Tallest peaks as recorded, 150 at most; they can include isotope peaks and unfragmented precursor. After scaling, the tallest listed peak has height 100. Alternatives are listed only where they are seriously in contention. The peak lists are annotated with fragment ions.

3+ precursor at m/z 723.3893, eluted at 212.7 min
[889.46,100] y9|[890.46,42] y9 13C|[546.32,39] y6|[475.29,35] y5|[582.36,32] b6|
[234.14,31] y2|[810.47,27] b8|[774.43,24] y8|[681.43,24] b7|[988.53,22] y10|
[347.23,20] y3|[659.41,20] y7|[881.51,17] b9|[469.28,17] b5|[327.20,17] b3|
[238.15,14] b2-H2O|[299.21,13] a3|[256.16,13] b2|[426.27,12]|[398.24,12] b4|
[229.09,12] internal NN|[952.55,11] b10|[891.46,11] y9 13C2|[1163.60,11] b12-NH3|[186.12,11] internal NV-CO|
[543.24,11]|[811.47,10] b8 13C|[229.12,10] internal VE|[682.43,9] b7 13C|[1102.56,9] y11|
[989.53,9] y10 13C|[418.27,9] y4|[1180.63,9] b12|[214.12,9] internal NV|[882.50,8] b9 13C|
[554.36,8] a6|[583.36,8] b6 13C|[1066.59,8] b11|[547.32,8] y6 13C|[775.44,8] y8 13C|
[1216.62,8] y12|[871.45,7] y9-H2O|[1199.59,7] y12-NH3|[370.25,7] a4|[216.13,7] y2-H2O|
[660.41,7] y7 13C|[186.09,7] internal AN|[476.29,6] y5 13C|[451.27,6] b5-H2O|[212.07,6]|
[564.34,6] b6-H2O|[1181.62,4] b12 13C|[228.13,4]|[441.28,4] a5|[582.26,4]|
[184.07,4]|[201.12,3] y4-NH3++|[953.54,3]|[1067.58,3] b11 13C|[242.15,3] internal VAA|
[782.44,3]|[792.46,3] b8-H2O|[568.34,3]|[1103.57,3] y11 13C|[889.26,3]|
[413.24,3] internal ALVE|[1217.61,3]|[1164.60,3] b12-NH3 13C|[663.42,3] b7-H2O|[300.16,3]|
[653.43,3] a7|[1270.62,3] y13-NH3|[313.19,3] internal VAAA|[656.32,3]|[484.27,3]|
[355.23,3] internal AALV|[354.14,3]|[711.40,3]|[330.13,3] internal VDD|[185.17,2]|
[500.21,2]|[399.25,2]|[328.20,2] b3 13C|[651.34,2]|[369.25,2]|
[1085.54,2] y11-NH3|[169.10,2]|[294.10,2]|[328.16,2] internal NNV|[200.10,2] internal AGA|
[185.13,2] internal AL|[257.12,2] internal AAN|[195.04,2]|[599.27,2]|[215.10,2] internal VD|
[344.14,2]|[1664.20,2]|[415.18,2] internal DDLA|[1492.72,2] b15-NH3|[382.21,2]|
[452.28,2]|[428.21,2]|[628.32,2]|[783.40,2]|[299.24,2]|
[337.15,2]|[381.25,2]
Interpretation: (fo)-KVAAALVEAANNVDDLAGALSK
Reliability: probable, 85%
Lower-ranked matches: something else, outside chance, 15%
Bonds covered: 19 of 21
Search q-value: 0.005
Precursor neutral mass: 2167.146 Da

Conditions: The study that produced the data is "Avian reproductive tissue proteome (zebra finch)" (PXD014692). The biological material was derived from Taeniopygia guttata. Recorded for this sample: run type: fraction series; extract: RIPA buffer protein extract, SDS-PAGE in-gel tryptic digest. The protein sample was treated with trypsin for digestion. The instrument was Q Exactive, and the fragmentation method was HCD.